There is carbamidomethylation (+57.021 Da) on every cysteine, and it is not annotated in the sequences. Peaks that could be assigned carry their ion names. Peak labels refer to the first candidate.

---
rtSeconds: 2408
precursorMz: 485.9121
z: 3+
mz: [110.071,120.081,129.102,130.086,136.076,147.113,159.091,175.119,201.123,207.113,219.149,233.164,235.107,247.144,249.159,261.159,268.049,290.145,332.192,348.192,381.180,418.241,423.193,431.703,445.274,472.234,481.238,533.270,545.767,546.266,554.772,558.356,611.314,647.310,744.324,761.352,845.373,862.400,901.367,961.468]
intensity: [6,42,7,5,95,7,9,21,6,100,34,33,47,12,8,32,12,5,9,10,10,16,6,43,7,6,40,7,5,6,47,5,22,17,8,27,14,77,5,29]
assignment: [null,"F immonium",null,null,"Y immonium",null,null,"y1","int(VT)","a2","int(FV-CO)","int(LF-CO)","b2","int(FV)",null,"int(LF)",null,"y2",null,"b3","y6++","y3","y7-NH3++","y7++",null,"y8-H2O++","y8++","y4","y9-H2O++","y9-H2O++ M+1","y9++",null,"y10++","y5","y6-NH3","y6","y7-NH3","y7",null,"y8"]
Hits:
#1 AYLFVTNNDKDR: secure
Theoretical neutral mass: 1454.7154 Da
Precursor mass error: -0.6 ppm
Share of listed intensity explained: 91%
Bonds covered: 10 of 11
From protein: DNA-dependent metalloprotease SPRTN (SPRTN, Q9H040)
Protein positions: 116-127
Protein's organism: Homo sapiens
Precursor neutral mass: 1454.714 Da
Stretches of unproven order: A1-Y2

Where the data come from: organism=Homo sapiens. Fragmented by HCD.